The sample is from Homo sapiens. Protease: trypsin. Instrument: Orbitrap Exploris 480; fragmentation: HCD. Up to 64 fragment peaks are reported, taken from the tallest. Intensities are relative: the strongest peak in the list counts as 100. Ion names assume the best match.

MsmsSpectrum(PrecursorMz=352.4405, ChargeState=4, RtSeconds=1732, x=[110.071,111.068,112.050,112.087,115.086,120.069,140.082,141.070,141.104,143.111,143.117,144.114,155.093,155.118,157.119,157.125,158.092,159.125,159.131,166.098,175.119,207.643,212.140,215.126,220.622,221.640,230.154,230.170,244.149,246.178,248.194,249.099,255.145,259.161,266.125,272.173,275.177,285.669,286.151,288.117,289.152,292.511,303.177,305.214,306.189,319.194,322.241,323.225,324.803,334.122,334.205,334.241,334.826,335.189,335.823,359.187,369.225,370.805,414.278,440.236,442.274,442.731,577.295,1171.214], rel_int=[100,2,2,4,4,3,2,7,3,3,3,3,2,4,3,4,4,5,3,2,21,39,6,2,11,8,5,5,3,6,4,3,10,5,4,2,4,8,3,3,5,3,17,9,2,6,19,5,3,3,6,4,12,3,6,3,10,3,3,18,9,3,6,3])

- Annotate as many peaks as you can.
  Imm-H = 110.07 | Imm-R-NH3 = 112.09 | y1-NH3 = 158.09 | y1 = 175.12 | y3++ = 220.62 | b1++ = 221.64 | int(HQ) = 266.13 | b2++ = 285.67 | y2-NH3 = 286.15 | y4++ = 289.15 | y2 = 303.18 | cleaved tag = 305.21 | b3++ = 359.19 | a1 = 414.28 | y3 = 440.24 | b1 = 442.27 | y4 = 577.30

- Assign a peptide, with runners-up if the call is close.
  (+304.21)-HQM(+15.99)LHHQR (confidence 99%)